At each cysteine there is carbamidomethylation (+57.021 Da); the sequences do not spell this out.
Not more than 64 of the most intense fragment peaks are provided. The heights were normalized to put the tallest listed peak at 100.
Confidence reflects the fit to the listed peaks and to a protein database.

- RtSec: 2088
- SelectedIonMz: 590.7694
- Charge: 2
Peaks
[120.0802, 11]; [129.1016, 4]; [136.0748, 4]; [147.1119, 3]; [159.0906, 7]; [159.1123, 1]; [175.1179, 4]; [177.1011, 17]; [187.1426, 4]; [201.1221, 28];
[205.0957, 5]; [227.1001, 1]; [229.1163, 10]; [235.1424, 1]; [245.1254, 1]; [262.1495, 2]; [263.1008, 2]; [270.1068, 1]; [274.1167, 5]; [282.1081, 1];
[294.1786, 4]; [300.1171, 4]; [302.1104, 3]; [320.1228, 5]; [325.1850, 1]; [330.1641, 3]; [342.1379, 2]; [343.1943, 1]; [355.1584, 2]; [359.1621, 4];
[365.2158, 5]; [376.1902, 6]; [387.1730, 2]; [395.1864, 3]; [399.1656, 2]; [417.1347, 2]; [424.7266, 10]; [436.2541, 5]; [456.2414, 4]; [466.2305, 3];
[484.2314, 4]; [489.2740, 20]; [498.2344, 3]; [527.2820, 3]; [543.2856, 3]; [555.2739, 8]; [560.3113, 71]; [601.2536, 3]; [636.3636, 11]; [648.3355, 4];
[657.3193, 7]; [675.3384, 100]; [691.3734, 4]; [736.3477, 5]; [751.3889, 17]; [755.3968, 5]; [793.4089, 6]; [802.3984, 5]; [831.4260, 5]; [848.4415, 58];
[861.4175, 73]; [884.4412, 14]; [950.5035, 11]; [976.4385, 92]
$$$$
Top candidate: GFDWDALNSR [confident, 99%]
Modifications: none
Calculated mass: 1179.5309 Da
Intensity explained: 60%
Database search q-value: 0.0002
Matched peaks: imm(F) at 120.0802, imm(W) at 159.0906, y_1 at 175.1179, a_2 at 177.1011, b_2 at 205.0957, y_2-17 at 245.1254, y_2 at 262.1495, int(FD) at 263.1008, b_3-18 at 302.1104, b_3 at 320.1228, y_3-17 at 359.1621, y_3 at 376.1902, int(DWD) at 417.1347, y_4 at 489.2740, y_5-17 at 543.2856, y_5 at 560.3113, y_6 at 675.3384, y_7 at 861.4175, y_8 at 976.4385

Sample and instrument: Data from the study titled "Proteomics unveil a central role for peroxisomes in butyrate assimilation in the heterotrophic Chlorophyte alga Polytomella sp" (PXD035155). Sample species: Polytomella sp. SAG 198.80. Experimental condition: strain: SAG 198.80; material: cells; medium: HAP medium with acetate (1 gC/L); time: exponential growth phase. Digestion was done with trypsin. The measurements were made on Q Exactive HF.